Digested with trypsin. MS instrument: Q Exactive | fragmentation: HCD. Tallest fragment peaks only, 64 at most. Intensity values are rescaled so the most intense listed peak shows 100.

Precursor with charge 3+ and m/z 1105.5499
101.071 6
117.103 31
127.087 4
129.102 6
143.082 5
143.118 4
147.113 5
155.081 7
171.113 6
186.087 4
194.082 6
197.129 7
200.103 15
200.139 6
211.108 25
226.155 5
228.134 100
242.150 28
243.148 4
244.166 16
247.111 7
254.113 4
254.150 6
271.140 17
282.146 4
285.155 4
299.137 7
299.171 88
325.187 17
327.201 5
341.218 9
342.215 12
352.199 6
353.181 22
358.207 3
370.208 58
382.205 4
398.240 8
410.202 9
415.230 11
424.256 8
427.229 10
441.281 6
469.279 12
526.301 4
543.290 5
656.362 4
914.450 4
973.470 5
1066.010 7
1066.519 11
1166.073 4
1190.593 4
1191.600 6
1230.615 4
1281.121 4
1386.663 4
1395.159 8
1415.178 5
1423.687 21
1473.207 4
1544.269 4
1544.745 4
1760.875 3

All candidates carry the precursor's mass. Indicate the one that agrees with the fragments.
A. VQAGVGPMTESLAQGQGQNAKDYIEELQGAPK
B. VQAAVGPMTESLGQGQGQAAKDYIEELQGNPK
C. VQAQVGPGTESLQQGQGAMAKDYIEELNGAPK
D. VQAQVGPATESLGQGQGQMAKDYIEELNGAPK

The answer is B. Matches (b and y ions) = 8 for A, 24 for B, 9 for C and 9 for D.

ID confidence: 99%
Explained peaks: Q immonium at 101.071, internal GP-CO at 127.087, y1-H2O at 129.102, internal AA at 143.082, internal AV-CO at 143.118, y1 at 147.113, internal GP at 155.081, internal AV at 171.113, internal GQ at 186.087, internal QA at 200.103, a2 at 200.139, b2-NH3 at 211.108, y2-H2O at 226.155, b2 at 228.134, internal LQ at 242.150, y2 at 244.166, internal VGP at 254.150, internal QAA at 271.140, b3-NH3 at 282.146, b3 at 299.171, internal AVGP at 325.187, a4 at 342.215, b4-H2O at 352.199, b4-NH3 at 353.181, y3 at 358.207, b4 at 370.208, y4 at 415.230, a5 at 441.281, b5 at 469.279, b6 at 526.301, y5 at 543.290, y6 at 656.362, y8 at 914.450, y18++ at 973.470, y20++ at 1066.010, y20++ iso1 at 1066.519, y22++ at 1166.073, y10 at 1190.593, y10 iso1 at 1191.600, y23++ at 1230.615, y24++ at 1281.121, b27++ at 1386.663, y26++ at 1395.159, y27-NH3++ at 1415.178, y27++ at 1423.687, y28++ at 1473.207, y30++ at 1544.269, y16 at 1760.875